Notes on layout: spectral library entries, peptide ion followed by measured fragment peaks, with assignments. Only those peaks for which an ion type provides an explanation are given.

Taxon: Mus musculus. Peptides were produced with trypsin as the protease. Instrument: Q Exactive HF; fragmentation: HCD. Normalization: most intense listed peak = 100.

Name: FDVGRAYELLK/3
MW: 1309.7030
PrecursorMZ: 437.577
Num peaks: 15
102.056 1 immonium E
120.081 100 immonium F
129.102 15 y1-H2O
130.086 13 y1-NH3
136.075 3 immonium Y
147.113 20 y1
187.144 2 y3++
235.108 8 a2
260.196 6 y2
263.101 6 b2
373.277 2 y3
475.275 5 y8++
524.812 18 y9++
582.325 18 y10++
874.514 3 y7-H2O
Probability: 99%

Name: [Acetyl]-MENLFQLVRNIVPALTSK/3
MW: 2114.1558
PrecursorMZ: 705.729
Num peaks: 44
102.055 23 immonium E
104.053 24 immonium M
120.081 8 immonium F
129.102 10 y1-H2O
130.087 5 y1-NH3
146.063 40 a1
147.113 12 y1
169.097 9 int(PA)
174.058 36 b1
226.082 15 int(EN-H2O)
234.145 17 y2
244.093 33 int(EN)
271.151 5 int(RN)
282.181 7 int(PAL)
303.101 19 b2
308.686 10 y6++
335.193 22 y3
339.167 4 int(ENL-H2O)
357.177 5 int(ENL)
383.228 8 int(PALT)
389.150 5 a3
417.145 37 b3
448.277 9 y4
483.304 6 int(LVRN)
502.231 5 a4
519.315 4 y5
530.229 26 b4
549.836 18 y10++
598.357 8 y6-H2O
599.369 16 y11++
616.367 100 y6
655.912 16 y12++
677.292 8 b5
715.435 26 y7
719.941 30 y13++
784.969 5 y14-NH3++
793.476 60 y14++
850.021 17 y15++
898.527 6 y16-NH3++
907.037 17 y16++
918.435 6 b7
963.050 14 y17-NH3++
971.568 20 y17++
1287.657 13 b10
Probability: 99%

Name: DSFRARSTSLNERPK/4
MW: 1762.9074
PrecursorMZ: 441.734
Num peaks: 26
102.055 27 immonium E
120.081 21 immonium F
129.103 53 y1-H2O
130.086 28 y1-NH3
147.113 36 y1
175.072 6 a2
244.166 18 y2
400.267 7 y3
412.980 11 y14++++
413.229 17 y7-H2O++
437.240 7 prec-H2O++++
437.480 39 prec-NH3++++
437.728 38 prec-NH3++++ isotope
461.235 14 b8++
495.740 21 b9-H2O++
504.747 100 b9++
507.599 21 b13+++
511.302 6 y4-H2O
521.282 6 y13+++
529.315 22 y4
539.944 6 b14+++
561.285 23 b10++
618.310 13 b11++
618.810 17 b11++ isotope
626.330 19 y5-NH3
643.354 37 y5
Probability: 99%

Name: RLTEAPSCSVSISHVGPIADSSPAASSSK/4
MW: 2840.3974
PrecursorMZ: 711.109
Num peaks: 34
110.072 25 immonium H
129.102 13 y1-H2O
147.113 12 y1
230.113 9 int(AAS)
324.172 57 y7++
367.684 8 y8++
378.208 9 b7++
408.208 14 y4
464.216 8 b9-H2O++
479.246 14 y5
500.281 10 b4
513.759 8 b10-H2O++
550.284 16 y6
557.271 8 b11-H2O++
571.321 47 b5
647.337 100 y7
734.368 26 y8
755.396 15 b7
784.399 18 b15++
812.912 61 b16++
821.402 23 y9
858.414 13 b8
899.452 22 y19++
917.980 27 b18++
918.478 35 b18++ isotope
927.436 27 b9-H2O
936.429 22 y10
945.450 23 b9
953.505 13 b19++
1007.471 16 y11
1011.014 19 b20++
1044.513 9 b10
1045.519 18 b21-H2O++
1274.620 12 y14
Probability: 99%